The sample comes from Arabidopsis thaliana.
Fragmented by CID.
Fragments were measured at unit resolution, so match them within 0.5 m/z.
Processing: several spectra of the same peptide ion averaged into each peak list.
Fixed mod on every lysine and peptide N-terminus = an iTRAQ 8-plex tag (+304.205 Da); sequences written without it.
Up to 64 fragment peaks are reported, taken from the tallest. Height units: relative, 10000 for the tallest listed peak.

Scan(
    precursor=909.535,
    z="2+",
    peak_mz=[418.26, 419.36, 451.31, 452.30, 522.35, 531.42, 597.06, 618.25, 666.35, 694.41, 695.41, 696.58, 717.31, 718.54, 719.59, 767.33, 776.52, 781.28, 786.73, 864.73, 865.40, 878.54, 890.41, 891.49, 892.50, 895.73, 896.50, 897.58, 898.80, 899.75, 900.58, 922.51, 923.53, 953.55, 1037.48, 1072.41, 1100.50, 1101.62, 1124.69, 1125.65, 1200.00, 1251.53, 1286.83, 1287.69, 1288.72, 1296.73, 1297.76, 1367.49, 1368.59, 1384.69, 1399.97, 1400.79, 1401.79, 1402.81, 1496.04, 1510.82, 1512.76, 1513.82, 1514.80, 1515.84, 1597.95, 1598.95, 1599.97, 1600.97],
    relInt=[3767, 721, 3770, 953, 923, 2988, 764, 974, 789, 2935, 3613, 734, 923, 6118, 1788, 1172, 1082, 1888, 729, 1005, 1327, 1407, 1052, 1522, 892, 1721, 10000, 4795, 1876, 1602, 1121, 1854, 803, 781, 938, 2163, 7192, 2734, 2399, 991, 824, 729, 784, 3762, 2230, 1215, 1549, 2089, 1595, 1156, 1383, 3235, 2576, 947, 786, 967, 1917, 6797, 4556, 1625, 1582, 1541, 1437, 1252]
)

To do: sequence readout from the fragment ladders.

The neutral mass is 1817.055 Da for the 2+ precursor at m/z 909.535.

y series, read from the C-terminus, starting from water plus a proton (19.018):
y1 451.31: +432.29 = K(+304.21)
y2 522.35: +71.04 = A
y4 718.54: +196.19 = a gap consistent with P + V
y5 865.40: +146.86 = F
y6 922.51: +57.11 = G
y7 1037.48: +114.97 = D
y8 1124.69: +87.21 = S
y9 1287.69: +163.00 = Y
y10 1400.79: +113.10 = L/I
From the last y ion to the whole peptide (MH+): 417.27 = L/I with the terminal +304.21

b series, reading in from the N-terminus, initial value a proton (1.007):
b1 418.26: +417.25 = L/I with the terminal +304.21
b2 531.42: +113.16 = L/I
b3 694.41: +162.99 = Y
b5 896.50: +202.09 = a gap consistent with A + M, or C + V, or D + S, or T + T
b6 953.55: +57.05 = G
b7 1100.50: +146.95 = F
b9 1296.73: +196.23 = a gap consistent with P + V
Last b -> MH+ - H2O (whole peptide): 503.32 = a gap consistent with A + K(+304.21)

Sequence with mass gaps: LLYSDGF<196.23>AK. Mass does not tell L from I, so L stands for either.

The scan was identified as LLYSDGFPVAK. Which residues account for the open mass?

196.23: PV, 196.121 by calculation
Calculated mass 1817.055 Da; observed 1817.055 Da.

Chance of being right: 99%
Peak annotations:
- b1, 418.26
- b1 iso1, 419.36
- y1, 451.31
- y1 iso1, 452.30
- y2, 522.35
- b2, 531.42
- a3, 666.35
- b3, 694.41
- y4, 718.54
- y4 iso1, 719.59
- y5, 865.40
- b5-H2O, 878.54
- b5, 896.50
- b5 iso1, 897.58
- y6, 922.51
- y6 iso1, 923.53
- b6, 953.55
- y7, 1037.48
- b7, 1100.50
- b7 iso1, 1101.62
- y8, 1124.69
- y8 iso1, 1125.65
- y9, 1287.69
- y9 iso1, 1288.72
- b9, 1296.73
- y10, 1400.79
- y10 iso1, 1401.79